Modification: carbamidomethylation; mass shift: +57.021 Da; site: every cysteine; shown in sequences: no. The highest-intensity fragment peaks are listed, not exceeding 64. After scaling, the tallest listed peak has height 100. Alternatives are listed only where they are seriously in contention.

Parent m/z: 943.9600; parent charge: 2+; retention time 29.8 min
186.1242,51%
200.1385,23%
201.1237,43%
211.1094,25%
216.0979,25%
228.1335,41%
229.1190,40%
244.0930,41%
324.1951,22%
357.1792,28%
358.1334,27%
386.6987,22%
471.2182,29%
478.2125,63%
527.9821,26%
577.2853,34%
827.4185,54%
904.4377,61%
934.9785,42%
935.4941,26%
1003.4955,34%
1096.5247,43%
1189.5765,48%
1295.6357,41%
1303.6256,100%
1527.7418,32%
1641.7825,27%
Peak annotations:
- a2, 200.14
- b2-NH3, 211.11
- int NE-CO, 216.10
- b2, 228.13
- int NE, 244.09
- b3, 357.18
- int NEN, 358.13
- b4, 471.22
- y4, 478.21
- y5, 577.29
- y8, 904.44
- y9, 1003.50
- y11, 1189.58
- y12, 1303.63
- y15-H2O, 1641.78
Best hit: INENINDAVNNVVSEDK - confident
PTMs: none; Intensity explained: 58%; Backbone bonds with an ion: 9 of 16

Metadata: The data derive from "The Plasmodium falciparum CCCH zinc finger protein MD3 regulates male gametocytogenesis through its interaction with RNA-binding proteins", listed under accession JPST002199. Recorded for this sample: organism: Plasmodium falciparum. Enzyme: trypsin. Fragmentation was done with HCD.